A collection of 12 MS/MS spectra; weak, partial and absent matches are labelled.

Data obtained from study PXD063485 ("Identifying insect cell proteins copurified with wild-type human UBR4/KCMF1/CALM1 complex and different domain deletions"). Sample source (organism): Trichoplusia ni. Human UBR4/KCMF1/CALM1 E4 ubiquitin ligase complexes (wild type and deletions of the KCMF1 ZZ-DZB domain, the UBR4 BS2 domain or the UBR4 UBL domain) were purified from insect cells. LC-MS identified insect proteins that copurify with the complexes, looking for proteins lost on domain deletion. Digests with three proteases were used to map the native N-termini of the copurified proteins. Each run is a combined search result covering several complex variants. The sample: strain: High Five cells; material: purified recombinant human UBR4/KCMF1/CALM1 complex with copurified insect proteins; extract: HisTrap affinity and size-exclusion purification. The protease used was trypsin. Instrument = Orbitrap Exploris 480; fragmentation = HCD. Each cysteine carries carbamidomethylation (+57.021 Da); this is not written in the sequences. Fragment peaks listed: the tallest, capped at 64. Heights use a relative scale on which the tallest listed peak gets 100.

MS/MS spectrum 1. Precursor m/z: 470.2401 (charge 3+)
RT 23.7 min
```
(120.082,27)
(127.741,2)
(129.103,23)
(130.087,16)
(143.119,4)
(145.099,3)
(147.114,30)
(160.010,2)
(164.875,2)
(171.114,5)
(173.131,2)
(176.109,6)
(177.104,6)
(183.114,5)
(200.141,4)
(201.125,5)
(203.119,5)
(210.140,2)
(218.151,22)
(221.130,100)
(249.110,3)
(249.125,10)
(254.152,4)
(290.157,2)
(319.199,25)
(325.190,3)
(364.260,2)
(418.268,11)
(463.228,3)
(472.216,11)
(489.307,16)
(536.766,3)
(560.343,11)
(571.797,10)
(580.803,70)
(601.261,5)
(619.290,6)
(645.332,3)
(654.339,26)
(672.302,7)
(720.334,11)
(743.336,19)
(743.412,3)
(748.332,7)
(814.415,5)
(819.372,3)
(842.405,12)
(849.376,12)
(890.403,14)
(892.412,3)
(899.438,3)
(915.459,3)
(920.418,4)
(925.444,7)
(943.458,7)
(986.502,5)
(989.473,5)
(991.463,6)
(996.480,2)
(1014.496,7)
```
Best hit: TFAREDEAAVTAK
Probability: 99%
Fragment assignments: immonium F 120.082, y1-H2O 129.103, y1-NH3 130.087, internal-AV-CO 143.119, y1 147.114, internal-AV 171.114, y2-H2O 200.141, y2-NH3 201.125, y2 218.151, a2 221.130, b2 249.125, y3 319.199, y4 418.268, internal-ARED 472.216, y5 489.307, y6 560.343, y11-H2O++ 571.797, y11++ 580.803, y12-H2O++ 645.332, y12++ 654.339, b6 720.334, b7 849.376, b8 920.418, b9 991.463

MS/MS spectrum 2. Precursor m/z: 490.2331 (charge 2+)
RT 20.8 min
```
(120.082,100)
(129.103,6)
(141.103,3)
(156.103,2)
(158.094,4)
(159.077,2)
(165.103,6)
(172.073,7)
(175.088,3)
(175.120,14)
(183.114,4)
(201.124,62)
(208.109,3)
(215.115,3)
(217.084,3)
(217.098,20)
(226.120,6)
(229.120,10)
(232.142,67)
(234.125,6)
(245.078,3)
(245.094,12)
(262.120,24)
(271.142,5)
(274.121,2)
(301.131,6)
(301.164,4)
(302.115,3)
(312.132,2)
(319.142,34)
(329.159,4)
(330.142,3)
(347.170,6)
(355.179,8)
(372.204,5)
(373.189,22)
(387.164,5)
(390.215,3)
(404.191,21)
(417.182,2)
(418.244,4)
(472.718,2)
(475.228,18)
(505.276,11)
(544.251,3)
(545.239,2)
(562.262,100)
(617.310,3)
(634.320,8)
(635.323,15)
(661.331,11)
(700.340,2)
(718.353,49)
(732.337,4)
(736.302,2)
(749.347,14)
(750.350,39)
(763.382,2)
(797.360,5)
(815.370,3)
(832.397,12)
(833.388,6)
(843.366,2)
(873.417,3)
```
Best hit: FNGVSAGN[Deamidated]GR
Probability: 99%
Fragment assignments: immonium F 120.082, y1-NH3 158.094, internal-SA 159.077, internal-NG 172.073, y1 175.120, y2-NH3 215.115, y2 232.142, a2 234.125, b2-NH3 245.094, b2 262.120, internal-NGV 271.142, b3-H2O 301.131, b3-NH3 302.115, b3 319.142, y3-H2O 329.159, y3-NH3 330.142, y3 347.170, y4-NH3 387.164, y4 404.191, y5 475.228, y6-H2O 544.251, y6-NH3 545.239, y6 562.262, y7 661.331, y8-H2O 700.340, y8 718.353, y9-NH3 815.370, y9 832.397

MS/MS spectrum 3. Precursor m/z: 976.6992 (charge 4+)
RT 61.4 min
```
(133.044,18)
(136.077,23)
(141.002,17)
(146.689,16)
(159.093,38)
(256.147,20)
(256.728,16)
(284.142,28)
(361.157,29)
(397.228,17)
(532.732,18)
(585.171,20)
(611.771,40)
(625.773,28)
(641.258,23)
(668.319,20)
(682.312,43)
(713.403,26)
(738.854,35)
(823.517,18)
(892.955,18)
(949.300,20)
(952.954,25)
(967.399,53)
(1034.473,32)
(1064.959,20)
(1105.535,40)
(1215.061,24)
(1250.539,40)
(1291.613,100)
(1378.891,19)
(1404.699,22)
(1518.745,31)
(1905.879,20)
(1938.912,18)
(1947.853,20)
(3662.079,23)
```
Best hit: CVDQHPTEPWLLCSLYN[Deamidated]GDVNIWNYDTHSQIK
Probability: 90%
Fragment assignments: a1 133.044, immonium Y 136.077, immonium W 159.093, internal-PW-CO 256.147, internal-PW 284.142, internal-LCS 361.157, internal-PWL 397.228, b9++ 532.732, b10++ 625.773, b11++ 682.312, y6 713.403, b12++ 738.854, y16++ 952.954, b8 967.399, y17++ 1034.473, y9 1105.535, b10 1250.539, y10 1291.613, y11 1404.699, y12 1518.745

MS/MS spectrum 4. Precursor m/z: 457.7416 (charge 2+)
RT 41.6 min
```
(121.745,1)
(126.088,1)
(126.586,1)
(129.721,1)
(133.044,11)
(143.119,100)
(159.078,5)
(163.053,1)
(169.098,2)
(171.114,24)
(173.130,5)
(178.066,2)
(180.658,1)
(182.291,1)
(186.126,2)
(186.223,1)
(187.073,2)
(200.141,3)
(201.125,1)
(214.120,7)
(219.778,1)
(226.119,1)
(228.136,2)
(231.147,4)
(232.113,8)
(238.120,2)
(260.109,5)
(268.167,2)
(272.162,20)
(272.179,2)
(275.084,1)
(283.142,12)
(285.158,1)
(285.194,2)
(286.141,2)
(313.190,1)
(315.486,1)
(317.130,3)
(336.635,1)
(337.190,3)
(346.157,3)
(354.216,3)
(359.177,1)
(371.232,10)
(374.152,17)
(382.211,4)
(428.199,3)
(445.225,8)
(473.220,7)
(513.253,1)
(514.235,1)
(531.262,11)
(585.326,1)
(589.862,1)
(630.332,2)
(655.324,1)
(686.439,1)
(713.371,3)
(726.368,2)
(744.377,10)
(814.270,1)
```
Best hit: AVGGVCVLS[Dehydrated]A
Probability: 85%
Fragment assignments: immonium C(cam) 133.044, a2 143.119, y2 159.078, b2 171.114, a3 200.141, internal-VGG 214.120, b3 228.136, internal-VC-CO 232.113, internal-VC 260.109, y3 272.162, b4 285.158, internal-VGGV 313.190, internal-GVC 317.130, internal-VCV 359.177, y4 371.232, internal-GGVC 374.152, y5-H2O 513.253, y5 531.262, y6 630.332, y8-H2O 726.368, y8 744.377

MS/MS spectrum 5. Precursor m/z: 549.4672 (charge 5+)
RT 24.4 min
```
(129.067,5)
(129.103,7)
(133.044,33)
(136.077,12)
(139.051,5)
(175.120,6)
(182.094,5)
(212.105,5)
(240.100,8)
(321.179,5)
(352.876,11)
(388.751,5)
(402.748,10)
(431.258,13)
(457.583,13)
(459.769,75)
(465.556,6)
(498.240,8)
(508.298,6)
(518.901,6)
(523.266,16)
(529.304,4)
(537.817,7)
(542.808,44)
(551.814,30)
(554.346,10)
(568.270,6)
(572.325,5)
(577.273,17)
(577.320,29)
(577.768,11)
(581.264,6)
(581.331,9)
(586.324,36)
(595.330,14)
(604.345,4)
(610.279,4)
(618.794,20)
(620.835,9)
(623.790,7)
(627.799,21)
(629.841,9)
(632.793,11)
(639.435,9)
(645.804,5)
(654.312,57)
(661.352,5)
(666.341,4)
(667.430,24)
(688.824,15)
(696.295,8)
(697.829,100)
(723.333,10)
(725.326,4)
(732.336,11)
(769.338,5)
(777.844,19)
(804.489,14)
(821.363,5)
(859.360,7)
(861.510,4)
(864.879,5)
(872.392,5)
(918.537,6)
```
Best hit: RVLGQLHGGPSSCSAT[Dehydrated]GTNRSDQYGR
Probability: 50%
Next best: RVLGQLHGGPSSCSATGT[Dehydrated]NRSDQYGR (30%)
Positional isomers that this scan does not fully resolve.
Fragment assignments (best match): immonium C(cam) 133.044, immonium Y 136.077, y1 175.120, internal-GGP 212.105, b7++ 402.748, b8++ 431.258, b9++ 459.769, y13+++ 465.556, y8++ 498.240, b10++ 508.298, y14+++ 518.901, y4 523.266, b11-H2O++ 542.808, b11++ 551.814, b5 554.346, y10-H2O++ 568.270, y10++ 577.273, b12-H2O++ 586.324, b12++ 595.330, y11-NH3++ 610.279, y11++ 618.794, a6 639.435, y12-NH3++ 645.804, y12++ 654.312, b13-H2O++ 666.341, b6 667.430, y13-H2O++ 688.824, y13++ 697.829, y6 725.326, y14-NH3++ 769.338, y14++ 777.844, b7 804.489, y15++ 821.363, b8 861.510, y16++ 864.879, b9 918.537

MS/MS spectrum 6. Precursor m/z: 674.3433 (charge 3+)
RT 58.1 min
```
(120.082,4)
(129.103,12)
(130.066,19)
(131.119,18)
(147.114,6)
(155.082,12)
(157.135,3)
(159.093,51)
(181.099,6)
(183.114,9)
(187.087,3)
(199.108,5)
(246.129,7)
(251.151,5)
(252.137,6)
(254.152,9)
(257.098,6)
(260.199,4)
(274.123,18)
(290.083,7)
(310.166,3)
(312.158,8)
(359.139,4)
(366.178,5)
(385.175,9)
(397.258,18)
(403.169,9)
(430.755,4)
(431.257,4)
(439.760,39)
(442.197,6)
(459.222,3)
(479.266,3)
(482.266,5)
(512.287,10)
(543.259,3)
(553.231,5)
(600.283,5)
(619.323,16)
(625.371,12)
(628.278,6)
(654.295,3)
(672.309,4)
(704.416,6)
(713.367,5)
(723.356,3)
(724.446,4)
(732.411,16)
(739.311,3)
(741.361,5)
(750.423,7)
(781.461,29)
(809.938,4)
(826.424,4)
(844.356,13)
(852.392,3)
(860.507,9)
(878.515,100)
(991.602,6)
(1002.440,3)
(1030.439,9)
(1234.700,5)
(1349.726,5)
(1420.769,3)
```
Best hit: LCEPTAN[Deamidated]GWLPGVLDHLK
Probability: 99%
Fragment assignments: y1-H2O 129.103, y1 147.114, internal-PG 155.082, immonium W 159.093, internal-PT-H2O 181.099, internal-PT 199.108, a2 246.129, internal-HL 251.151, internal-PGV 254.152, y2 260.199, b2 274.123, internal-CE 290.083, internal-N[Deamidated]GW 359.139, internal-LDH 366.178, internal-PTAN[Deamidated] 385.175, y3 397.258, b3 403.169, y8-H2O++ 430.755, y8++ 439.760, internal-PTAN[Deamidated]G 442.197, internal-LDHL 479.266, internal-PGVLD 482.266, y4 512.287, internal-PGVLDH 619.323, y5 625.371, internal-PTAN[Deamidated]GW 628.278, b6-H2O 654.295, b6 672.309, y6 724.446, y7 781.461, y15++ 809.938, b8 844.356, y8-H2O 860.507, y8 878.515, y9 991.602, a9 1002.440, b9 1030.439, y11 1234.700, y12 1349.726, y13 1420.769

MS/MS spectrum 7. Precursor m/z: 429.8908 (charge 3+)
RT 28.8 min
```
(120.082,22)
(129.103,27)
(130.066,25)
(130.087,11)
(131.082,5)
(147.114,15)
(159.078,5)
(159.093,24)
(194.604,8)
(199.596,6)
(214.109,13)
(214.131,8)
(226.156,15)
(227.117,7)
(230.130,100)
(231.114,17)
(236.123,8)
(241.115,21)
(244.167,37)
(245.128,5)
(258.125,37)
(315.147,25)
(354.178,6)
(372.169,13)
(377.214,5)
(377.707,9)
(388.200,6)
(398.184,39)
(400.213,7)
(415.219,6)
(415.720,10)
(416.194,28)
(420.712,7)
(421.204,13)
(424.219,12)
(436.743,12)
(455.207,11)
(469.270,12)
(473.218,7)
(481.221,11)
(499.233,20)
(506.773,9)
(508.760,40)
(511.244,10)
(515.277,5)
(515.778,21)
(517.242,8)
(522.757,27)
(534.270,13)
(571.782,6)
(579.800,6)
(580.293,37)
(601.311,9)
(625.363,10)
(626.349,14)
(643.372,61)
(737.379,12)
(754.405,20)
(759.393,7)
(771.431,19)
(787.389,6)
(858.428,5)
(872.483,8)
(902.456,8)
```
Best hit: QFGT[Dehydrated]TQGRWPK
Probability: 85%
Fragment assignments: immonium F 120.082, y1-H2O 129.103, y1-NH3 130.087, y1 147.114, immonium W 159.093, internal-GR 214.131, y2-H2O 226.156, y2 244.167, b2-H2O 258.125, b3-H2O 315.147, y6-NH3++ 377.707, a4 388.200, b4-H2O 398.184, internal-GRW 400.213, b4 416.194, b8-H2O++ 420.712, b8-NH3++ 421.204, prec-NH3+++ 424.219, y7++ 436.743, b5-H2O 499.233, y9++ 506.773, b5 517.242, b9++ 522.757, y5-NH3 626.349, y5 643.372, y6-NH3 754.405, y6 771.431, b8 858.428, y7 872.483

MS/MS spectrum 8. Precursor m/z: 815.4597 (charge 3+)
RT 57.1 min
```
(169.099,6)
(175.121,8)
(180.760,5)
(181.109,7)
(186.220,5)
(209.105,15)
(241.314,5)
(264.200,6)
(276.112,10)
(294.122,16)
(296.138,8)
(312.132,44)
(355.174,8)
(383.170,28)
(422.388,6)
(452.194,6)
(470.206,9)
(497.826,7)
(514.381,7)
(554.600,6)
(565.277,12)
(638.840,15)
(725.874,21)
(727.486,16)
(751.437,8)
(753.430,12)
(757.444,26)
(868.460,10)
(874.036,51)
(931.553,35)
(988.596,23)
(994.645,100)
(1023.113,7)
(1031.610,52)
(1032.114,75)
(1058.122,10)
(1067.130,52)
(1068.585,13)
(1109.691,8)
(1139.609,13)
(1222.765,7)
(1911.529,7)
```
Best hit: SSHASLN[Deamidated]GRPTLLDPAVNVLILR
Probability: 90%
Fragment assignments: internal-PA 169.099, y1 175.121, internal-HA-CO 181.109, internal-HA 209.105, b3-H2O 294.122, internal-SHA 296.138, b3 312.132, a4 355.174, b4 383.170, b5-H2O 452.194, b5 470.206, y9++ 497.826, b6-H2O 565.277, b14++ 725.874, y6 727.486, y21+++ 757.444, y16++ 874.036, y17++ 931.553, y9 994.645, y19++ 1031.610, y19++ 13C 1032.114, y20-H2O++ 1058.122, y20++ 1067.130, y11 1222.765

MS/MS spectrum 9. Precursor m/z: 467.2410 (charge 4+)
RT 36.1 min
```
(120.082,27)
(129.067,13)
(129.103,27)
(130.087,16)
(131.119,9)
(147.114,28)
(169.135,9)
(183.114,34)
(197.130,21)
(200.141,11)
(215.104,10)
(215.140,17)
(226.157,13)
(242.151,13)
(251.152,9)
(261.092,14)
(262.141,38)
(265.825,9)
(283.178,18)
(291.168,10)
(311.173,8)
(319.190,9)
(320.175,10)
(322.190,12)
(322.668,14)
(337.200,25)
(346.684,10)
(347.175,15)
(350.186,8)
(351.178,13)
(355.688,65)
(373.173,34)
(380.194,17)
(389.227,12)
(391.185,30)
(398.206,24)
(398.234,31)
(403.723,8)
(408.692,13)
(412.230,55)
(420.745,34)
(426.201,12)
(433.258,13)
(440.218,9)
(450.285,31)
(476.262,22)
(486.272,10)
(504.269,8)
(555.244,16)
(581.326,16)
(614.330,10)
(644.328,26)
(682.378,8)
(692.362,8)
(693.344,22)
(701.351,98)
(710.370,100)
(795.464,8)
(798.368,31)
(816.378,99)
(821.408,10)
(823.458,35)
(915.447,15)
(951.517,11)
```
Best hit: KAHIMEIQVN[Ammonia-loss]GGTIEDK
Probability: 75%
Fragment assignments: y1-H2O 129.103, y1-NH3 130.087, y1 147.114, b2-NH3 183.114, internal-TI-H2O 197.130, b2 200.141, internal-TI 215.140, internal-IQ 242.151, internal-HI 251.152, internal-ME 261.092, y2 262.141, b5++ 291.168, b3-H2O 319.190, b3-NH3 320.175, internal-AHI 322.190, y6-H2O++ 322.668, b3 337.200, b6-H2O++ 346.684, b6-NH3++ 347.175, y7-H2O++ 351.178, b6++ 355.688, y3-H2O 373.173, y3 391.185, y8++ 408.692, b7++ 412.230, b4-NH3 433.258, b4 450.285, b8++ 476.262, y4 504.269, b5 581.326, y6-H2O 644.328, a6 682.378, b6-H2O 692.362, b6-NH3 693.344, y7-H2O 701.351, b6 710.370, a7 795.464, y8-H2O 798.368, y8 816.378, b7 823.458, y9 915.447, b8 951.517

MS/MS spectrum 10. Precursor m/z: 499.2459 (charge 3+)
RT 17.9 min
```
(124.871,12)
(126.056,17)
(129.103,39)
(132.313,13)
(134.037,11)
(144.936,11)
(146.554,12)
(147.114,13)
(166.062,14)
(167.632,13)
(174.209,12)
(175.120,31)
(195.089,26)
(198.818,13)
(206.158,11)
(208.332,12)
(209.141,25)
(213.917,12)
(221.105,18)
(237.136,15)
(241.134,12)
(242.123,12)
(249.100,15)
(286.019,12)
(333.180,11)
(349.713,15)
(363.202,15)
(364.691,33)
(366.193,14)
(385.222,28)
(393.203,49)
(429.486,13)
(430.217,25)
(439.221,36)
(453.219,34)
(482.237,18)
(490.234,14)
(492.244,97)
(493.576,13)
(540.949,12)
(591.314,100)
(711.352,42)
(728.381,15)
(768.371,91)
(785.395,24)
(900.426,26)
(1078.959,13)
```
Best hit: RLDNPN[Deamidated]GHVETSR
Probability: 99%
Fragment assignments: y1 175.120, internal-GH 195.089, internal-HV-CO 209.141, internal-HV 237.136, b4-H2O++ 241.134, y3 363.202, y6++ 364.691, b3 385.222, y7++ 393.203, b8++ 453.219, b4-NH3 482.237, y9-H2O++ 490.234, y4 492.244, prec-NH3+++ 493.576, y5 591.314, b6 711.352, y6 728.381, b7 768.371, y7 785.395, y8 900.426

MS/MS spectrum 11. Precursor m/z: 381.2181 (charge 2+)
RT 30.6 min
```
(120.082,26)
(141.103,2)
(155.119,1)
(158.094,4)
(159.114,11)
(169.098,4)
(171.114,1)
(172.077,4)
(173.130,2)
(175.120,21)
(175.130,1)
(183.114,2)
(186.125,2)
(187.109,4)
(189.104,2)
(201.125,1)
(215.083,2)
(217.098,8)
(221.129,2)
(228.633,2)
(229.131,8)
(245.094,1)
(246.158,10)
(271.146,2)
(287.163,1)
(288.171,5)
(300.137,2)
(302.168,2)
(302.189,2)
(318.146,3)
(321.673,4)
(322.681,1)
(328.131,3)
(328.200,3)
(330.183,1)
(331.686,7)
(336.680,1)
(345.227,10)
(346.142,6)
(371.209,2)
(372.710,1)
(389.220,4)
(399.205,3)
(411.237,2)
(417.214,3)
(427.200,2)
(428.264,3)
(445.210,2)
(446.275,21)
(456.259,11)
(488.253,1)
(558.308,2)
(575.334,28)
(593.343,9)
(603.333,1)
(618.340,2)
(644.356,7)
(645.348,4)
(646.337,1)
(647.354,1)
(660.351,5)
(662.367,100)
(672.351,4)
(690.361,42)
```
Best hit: VSFT[Dehydrated]VAR
Probability: 75%
Fragment assignments: immonium F 120.082, internal-T[Dehydrated]V-CO 155.119, y1-NH3 158.094, a2 159.114, b2-H2O 169.098, internal-VA 171.114, y1 175.120, internal-T[Dehydrated]V 183.114, b2 187.109, y2-NH3 229.131, y2 246.158, y5++ 288.171, internal-SFT[Dehydrated]-H2O 300.137, internal-SFT[Dehydrated] 318.146, y6-H2O++ 322.681, y3-NH3 328.200, internal-FT[Dehydrated]V 330.183, y6++ 331.686, y3 345.227, prec-NH3++ 372.710, a4 389.220, b4-H2O 399.205, y4-NH3 411.237, b4 417.214, y4 428.264, y5-NH3 558.308, y5 575.334, y6-H2O 644.356, y6 662.367

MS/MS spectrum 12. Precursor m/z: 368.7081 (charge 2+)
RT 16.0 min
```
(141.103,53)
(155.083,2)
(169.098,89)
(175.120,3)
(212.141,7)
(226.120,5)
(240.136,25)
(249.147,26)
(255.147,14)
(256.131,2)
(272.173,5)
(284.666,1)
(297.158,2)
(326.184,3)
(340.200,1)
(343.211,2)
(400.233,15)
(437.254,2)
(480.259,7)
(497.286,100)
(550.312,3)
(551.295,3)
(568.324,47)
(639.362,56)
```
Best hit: PAAPGAPR
Probability: 99%
Fragment assignments: a2 141.103, internal-PG 155.083, b2 169.098, y1 175.120, a3 212.141, internal-APG 226.120, b3 240.136, y5++ 249.147, y2-NH3 255.147, y2 272.173, y6++ 284.666, internal-AAPG 297.158, y3-NH3 326.184, y3 343.211, y4 400.233, y5-NH3 480.259, y5 497.286, y6-NH3 551.295, y6 568.324, y7 639.362